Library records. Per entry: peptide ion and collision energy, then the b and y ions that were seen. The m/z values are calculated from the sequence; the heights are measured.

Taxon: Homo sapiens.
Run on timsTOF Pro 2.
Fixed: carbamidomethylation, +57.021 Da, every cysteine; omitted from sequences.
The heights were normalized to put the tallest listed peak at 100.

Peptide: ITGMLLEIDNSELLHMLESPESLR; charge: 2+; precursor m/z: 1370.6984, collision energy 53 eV
288.203 [25] "y2"
516.285 [30] "b5"
601.330 [25] "y5"
629.369 [100] "b6"
688.362 [100] "y6"
758.412 [27] "b7"
817.405 [65] "y7"
871.496 [60] "b8"
986.523 [55] "b9"
1061.530 [30] "y9"
1311.673 [58] "y11"
1316.640 [27] "b12"
1542.808 [25] "b14"
1679.867 [32] "b15"

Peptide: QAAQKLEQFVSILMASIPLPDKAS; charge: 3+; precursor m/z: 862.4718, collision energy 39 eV
517.262 [55] "y5"
630.346 [85] "y6"
672.370 [32] "b12++"
727.398 [40] "y7"
829.950 [100] "b15++"
998.552 [53] "y10"
1129.592 [92] "y11"

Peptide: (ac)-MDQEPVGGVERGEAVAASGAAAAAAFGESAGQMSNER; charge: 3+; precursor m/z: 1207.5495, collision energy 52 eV
505.237 [13] "y4"
764.336 [100] "y6"
977.452 [36] "b20++"
1119.526 [13] "b24++"
1165.490 [17] "y11"
1497.664 [39] "b14"
1538.231 [87] "y33++"
1596.732 [15] "b15"
1667.769 [15] "b16"

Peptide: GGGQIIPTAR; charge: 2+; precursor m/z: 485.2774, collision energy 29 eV
175.119 [3] "y1"
246.156 [2] "y2"
300.130 [6] "b4"
347.204 [1] "y3"
413.214 [7] "b5"
444.257 [100] "y4"
526.298 [3] "b6"
557.341 [60] "y5"
670.425 [20] "y6"
798.483 [1] "y7"
855.505 [1] "y8"

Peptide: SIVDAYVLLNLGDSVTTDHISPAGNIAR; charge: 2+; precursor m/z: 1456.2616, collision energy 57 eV
649.319 [66] "b6"
698.394 [38] "y7"
785.426 [16] "y8"
1251.644 [100] "y12"
1653.819 [94] "y16"

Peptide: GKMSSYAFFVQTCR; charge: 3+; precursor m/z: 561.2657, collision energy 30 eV
436.197 [31] "y3"
564.256 [98] "y4"
663.324 [100] "y5"
725.329 [42] "b7"
810.393 [44] "y6"
872.397 [27] "b8"
957.461 [11] "y7"
1019.466 [30] "b9"
1118.534 [43] "b10"

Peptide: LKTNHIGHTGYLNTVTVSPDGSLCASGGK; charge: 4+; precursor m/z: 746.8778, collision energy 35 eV
261.156 [28] "y3"
343.234 [3] "b3"
346.673 [13] "y7++"
348.188 [11] "y4"
354.214 [7] "b6++"
419.225 [14] "y5"
451.254 [3] "b8++"
476.214 [7] "y10++"
501.778 [12] "b9++"
524.740 [100] "y11++"
530.288 [12] "b10++"
568.256 [20] "y12++"
579.255 [29] "y6"
594.336 [7] "b5"
611.820 [13] "b11++"
668.362 [34] "b12++"
692.340 [8] "y7"
707.420 [24] "b6"
725.383 [23] "b13++"
775.907 [29] "b14++"
779.372 [15] "y8"
825.442 [8] "b15++"
836.393 [15] "y9"
875.965 [15] "b16++"
925.500 [6] "b17++"
951.420 [10] "y10"
963.467 [3] "y19++"
969.016 [12] "b18++"
1002.548 [3] "b9"
1048.473 [20] "y11"
1135.505 [21] "y12"
1222.633 [7] "b11"
1234.573 [12] "y13"
1335.621 [3] "y14"
1335.717 [3] "b12"

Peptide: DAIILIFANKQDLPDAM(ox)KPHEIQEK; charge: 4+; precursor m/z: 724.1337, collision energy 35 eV
276.155 [16] "y2"
300.155 [100] "b3"
404.214 [41] "y3"
413.239 [63] "b4"
440.730 [98] "y7++"
504.777 [41] "y8++"
526.324 [24] "b5"
578.295 [45] "y9++"
613.814 [67] "y10++"
646.341 [40] "y5"
671.327 [12] "y11++"
719.853 [78] "y12++"
776.395 [28] "y13++"
783.400 [23] "y6"
786.476 [81] "b7"
833.909 [35] "y14++"
880.452 [14] "y7"
897.938 [50] "y15++"
961.986 [50] "y16++"
1054.526 [29] "y18++"
1128.060 [23] "y19++"
1342.737 [59] "b12"
1438.699 [13] "y12"

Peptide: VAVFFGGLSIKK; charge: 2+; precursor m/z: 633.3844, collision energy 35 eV
270.181 [45] "b3"
388.292 [26] "y3"
475.324 [30] "y4"
564.318 [26] "b5"
588.408 [26] "y5"
621.340 [15] "b6"
702.451 [30] "y7"
849.519 [100] "y8"
991.561 [33] "b10"
996.588 [42] "y9"
1095.656 [33] "y10"
1166.693 [6] "y11"

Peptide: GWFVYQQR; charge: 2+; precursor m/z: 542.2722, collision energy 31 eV
244.108 [15] "b2"
303.178 [13] "y2"
391.176 [23] "b3"
431.236 [5] "y3"
594.299 [100] "y4"
693.368 [74] "y5"
840.436 [28] "y6"